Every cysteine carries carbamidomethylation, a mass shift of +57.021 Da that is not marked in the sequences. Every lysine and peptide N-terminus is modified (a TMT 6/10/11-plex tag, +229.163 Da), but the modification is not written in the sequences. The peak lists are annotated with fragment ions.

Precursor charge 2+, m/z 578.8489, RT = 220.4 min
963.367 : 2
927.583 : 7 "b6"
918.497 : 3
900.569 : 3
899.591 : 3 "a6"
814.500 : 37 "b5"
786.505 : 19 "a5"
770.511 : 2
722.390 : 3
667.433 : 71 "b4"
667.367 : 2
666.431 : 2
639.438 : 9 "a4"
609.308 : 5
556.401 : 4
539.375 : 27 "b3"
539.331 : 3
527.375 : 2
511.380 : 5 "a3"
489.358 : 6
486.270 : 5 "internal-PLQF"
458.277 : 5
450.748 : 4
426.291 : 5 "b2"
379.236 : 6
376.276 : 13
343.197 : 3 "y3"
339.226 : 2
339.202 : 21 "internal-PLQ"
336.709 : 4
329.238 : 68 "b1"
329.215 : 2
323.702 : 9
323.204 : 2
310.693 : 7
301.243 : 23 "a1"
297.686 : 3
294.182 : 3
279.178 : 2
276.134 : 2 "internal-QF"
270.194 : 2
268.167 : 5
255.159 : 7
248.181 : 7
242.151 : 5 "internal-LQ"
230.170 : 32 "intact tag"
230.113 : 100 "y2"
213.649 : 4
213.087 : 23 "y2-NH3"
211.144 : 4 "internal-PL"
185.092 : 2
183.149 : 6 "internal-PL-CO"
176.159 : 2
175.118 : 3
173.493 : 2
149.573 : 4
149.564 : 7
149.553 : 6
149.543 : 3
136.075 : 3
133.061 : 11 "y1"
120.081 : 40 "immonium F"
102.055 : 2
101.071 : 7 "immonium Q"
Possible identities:
- VPLQFLPN: 99%
Modified residues: only the fixed ones; Monoisotopic mass: 1155.6855 Da; Mass error: -1.9 ppm; Matched intensity: 77%; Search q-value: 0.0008; From protein: NADH dehydrogenase [ubiquinone] 1 subunit C2 (NDUFC2, A0A4X1UCN9); Position in protein: 11-18; Precursor neutral mass: 1155.683 Da; Residues the ladder does not order: none

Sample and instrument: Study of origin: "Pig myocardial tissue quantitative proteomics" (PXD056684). This one is from Sus scrofa domesticus. Sample conditions: strain: Large White; material: myocardial tissue. For digestion, trypsin was used. Recorded with HCD fragmentation (instrument: Orbitrap Fusion).